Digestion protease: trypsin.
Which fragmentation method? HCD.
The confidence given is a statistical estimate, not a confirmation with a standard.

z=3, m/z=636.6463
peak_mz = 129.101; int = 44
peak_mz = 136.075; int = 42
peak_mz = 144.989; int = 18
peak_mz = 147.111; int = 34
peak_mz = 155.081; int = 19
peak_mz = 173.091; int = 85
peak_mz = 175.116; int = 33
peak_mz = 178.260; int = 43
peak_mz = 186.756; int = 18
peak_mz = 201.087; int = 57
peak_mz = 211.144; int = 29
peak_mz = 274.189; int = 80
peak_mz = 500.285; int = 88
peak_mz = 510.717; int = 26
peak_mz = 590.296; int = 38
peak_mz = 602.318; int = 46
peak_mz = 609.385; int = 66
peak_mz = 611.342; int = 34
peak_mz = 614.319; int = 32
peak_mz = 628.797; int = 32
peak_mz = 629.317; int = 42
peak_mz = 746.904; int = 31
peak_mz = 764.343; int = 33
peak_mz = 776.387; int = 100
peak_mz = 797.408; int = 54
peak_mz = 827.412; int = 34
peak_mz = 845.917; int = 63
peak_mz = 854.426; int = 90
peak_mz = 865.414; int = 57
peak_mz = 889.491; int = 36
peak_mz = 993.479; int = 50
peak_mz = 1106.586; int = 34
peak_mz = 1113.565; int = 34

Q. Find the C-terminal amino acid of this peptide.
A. Arginine (R)

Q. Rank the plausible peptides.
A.
- AENTELHSHIFEPEVR	0.99

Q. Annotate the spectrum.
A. y6 at 776.387, y14^2 at 854.426, y4 at 500.285, a2 at 173.091, y2 at 274.189, y14-17^2 at 845.917, b2 at 201.087, y13^2 at 797.408, y5 at 629.317, y7 at 889.491, y9 at 1113.565, y1 at 175.116